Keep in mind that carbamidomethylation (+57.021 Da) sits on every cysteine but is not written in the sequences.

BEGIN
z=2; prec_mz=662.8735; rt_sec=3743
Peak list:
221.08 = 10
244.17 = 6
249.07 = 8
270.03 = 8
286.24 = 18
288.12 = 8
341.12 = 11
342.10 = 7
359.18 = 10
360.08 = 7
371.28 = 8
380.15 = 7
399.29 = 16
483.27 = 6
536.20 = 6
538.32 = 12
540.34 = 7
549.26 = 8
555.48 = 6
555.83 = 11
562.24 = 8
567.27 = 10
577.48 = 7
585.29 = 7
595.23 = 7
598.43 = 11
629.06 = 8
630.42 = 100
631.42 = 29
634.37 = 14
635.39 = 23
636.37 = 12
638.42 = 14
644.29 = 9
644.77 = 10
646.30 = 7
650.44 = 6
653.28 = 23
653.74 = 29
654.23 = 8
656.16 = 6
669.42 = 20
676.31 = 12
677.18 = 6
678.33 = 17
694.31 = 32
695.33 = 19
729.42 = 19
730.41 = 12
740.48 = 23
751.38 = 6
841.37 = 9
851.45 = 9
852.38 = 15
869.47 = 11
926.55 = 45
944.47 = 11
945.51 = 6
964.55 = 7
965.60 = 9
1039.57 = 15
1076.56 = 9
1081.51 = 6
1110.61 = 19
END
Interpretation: TIAIGEAPVTGAPK 0.99
Monoisotopic mass: 1323.7398 Da
Share of listed intensity explained: 29%
Taxon: Prymnesium parvum
Annotation: 926.55 -> y_10+; 740.48 -> y_8+; 669.42 -> y_7+; 1110.61 -> y_12+; 286.24 -> b_3+; 399.29 -> b_4+; 1039.57 -> y_11+; 852.38 -> b_9+ or y_9-NH3+; 638.42 -> b_7-H2O+; 555.83 -> y_12++; 869.47 -> y_9+; 567.27 -> b_6-H2O+; 851.45 -> y_9-H2O+; 371.28 -> a_4+; 585.29 -> b_6+; 244.17 -> y_2+; 1081.51 -> b_12+

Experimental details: organism=Prymnesium parvum. Sample conditions: strain: 12B1; material: lyophilized cell pellet; extract: tryptic peptides (urea/SDS lysate). The digesting enzyme was trypsin. Which instrument and fragmentation? Orbitrap Fusion and CID. Fragments were measured at unit resolution, so match them within 0.5 m/z.